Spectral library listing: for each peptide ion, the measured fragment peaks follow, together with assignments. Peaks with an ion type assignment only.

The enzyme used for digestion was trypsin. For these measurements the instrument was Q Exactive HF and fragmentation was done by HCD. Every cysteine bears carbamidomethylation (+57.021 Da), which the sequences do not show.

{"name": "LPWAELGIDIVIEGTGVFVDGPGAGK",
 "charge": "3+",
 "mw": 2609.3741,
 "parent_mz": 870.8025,
 "Mz": [120.081, 129.102, 159.092, 183.149, 204.134, 215.139, 243.133, 286.139, 429.245, 486.266, 597.301, 601.291, 700.362, 767.404, 847.431, 880.490, 995.516, 1003.515, 1108.599, 1161.581, 1207.665],
 "abundance": [75, 40, 27, 22, 41, 20, 18, 14, 22, 67, 26, 47, 33, 19, 70, 28, 100, 43, 75, 48, 46],
 "annotation": ["F immonium", "y1-H2O", "W immonium", "a2", "y2", "int EL-CO", "int EL", "int GID", "y5", "y6", "b5", "y7", "y8", "b7", "y9", "b8", "b9", "y11", "b10", "y13", "b11"]}
Confidence in the match: confident

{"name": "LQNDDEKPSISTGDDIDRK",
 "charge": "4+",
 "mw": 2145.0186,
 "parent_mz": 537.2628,
 "Mz": [129.103, 130.087, 147.113, 242.151, 266.167, 303.215, 323.681, 418.242, 460.232, 503.744, 531.326, 646.355, 652.330, 761.379, 818.404, 919.444, 1006.481, 1303.649],
 "abundance": [100, 15, 55, 53, 16, 44, 28, 34, 19, 17, 27, 44, 50, 28, 49, 30, 72, 24],
 "annotation": ["y1-H2O", "y1-NH3", "y1", "b2", "y4 2+", "y2", "y5 2+", "y3", "y8 2+", "y9 2+", "y4", "y5", "y12 2+", "y6", "y7", "y8", "y9", "y12"]}
Confidence in the match: confident